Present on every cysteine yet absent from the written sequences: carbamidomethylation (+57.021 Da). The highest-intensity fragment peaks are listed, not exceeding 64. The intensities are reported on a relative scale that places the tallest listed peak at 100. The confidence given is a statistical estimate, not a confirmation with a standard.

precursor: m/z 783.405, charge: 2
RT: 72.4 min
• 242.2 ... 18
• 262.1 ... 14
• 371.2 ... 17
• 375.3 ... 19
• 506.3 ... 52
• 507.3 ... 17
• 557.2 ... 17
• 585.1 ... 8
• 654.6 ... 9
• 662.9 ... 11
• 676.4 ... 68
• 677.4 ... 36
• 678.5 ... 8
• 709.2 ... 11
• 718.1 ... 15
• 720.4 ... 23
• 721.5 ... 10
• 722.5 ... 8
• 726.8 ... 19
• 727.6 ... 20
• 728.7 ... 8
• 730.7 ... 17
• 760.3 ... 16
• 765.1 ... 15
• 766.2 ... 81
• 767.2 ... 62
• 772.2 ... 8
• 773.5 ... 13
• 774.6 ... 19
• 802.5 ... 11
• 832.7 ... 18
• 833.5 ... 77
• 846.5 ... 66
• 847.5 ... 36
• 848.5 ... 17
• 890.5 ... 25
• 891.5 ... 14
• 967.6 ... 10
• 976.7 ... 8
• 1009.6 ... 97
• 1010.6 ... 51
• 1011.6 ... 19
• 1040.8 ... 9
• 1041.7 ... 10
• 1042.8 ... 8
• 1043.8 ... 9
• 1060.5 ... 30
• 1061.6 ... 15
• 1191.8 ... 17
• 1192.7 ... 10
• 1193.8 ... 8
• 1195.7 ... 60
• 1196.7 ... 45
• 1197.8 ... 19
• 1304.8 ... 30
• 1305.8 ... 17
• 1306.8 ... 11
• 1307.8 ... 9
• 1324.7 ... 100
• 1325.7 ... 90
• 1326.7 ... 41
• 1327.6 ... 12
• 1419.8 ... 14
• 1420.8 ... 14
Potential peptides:
  LQEWYK(ac)K(ac)MLDK, 0.90
Modified residues: acetylation on K6 and acetylation on K7
Formula: C73H112N16O20S
Theoretical neutral mass: 1564.7960 Da
Explained intensity: 63%
Backbone bonds with an ion: 9 of 10
Fragment annotation:
- 262.1: y(2)+
- 375.3: y(3)+
- 506.3: y(4)+
- 676.4: y(5)+
- 846.5: y(6)+
- 1009.6: y(7)+
- 1195.7: y(8)+
- 1324.7: y(9)+
- 662.9: y(9)++
- 242.2: b(2)+
- 371.2: b(3)+
- 557.2: b(4)+
- 720.4: b(5)+
- 890.5: b(6)+
- 1060.5: b(7)+
- 1191.8: b(8)+
- 1304.8: b(9)+
- 1419.8: b(10)+
- 774.6: p-H2O++
- 507.3: y(4)+ iso1
- 677.4: y(5)+ iso1
- 721.5: b(5)+ iso1
- 847.5: y(6)+ iso1
- 891.5: b(6)+ iso1
- 1010.6: y(7)+ iso1
- 1061.6: b(7)+ iso1
- 1192.7: b(8)+ iso1
- 1196.7: y(8)+ iso1
- 1305.8: b(9)+ iso1
- 1325.7: y(9)+ iso1
- 1420.8: b(10)+ iso1

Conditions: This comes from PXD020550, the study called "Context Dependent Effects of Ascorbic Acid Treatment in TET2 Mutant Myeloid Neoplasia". The sample is from Homo sapiens. The peptides come from proteins digested with trypsin. Data were collected with CID fragmentation on LTQ Orbitrap Elite. Fragment m/z values are accurate only to about 0.5.